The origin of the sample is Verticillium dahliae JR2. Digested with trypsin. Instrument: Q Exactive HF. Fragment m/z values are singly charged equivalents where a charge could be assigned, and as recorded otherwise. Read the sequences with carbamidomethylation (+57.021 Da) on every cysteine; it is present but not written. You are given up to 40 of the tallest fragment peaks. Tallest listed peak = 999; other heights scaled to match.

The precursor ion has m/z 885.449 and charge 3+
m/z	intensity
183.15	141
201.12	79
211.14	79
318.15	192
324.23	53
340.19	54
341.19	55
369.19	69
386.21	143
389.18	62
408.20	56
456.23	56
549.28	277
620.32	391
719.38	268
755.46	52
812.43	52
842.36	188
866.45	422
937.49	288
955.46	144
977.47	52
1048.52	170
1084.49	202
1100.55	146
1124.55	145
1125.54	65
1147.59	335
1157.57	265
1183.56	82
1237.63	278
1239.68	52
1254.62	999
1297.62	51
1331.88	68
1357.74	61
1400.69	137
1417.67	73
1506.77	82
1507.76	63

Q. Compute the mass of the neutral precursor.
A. The calculation (m/z − 1.00728) × 3 returns 2653.325 Da.

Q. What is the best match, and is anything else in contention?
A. DLMGTAKPYFIYPGYAFVAYPNR
Assignment confidence: 90%

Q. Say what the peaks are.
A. 201.12 (a2), 318.15 (int(YPG)), 369.19 (y3-NH3), 386.21 (y3), 389.18 (int(PGYA)), 549.28 (y4), 620.32 (y5), 719.38 (y6), 866.45 (y7), 937.49 (y8), 977.47 (b9), 1100.55 (y9), 1124.55 (b10), 1157.57 (y10), 1237.63 (b11), 1254.62 (y11), 1400.69 (b12)

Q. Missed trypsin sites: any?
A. Missed sites: 0.

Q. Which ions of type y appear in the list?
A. y3, y4, y5, y6, y7, y8, y9, y10 and y11.

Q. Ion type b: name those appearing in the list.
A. b9, b10, b11 and b12.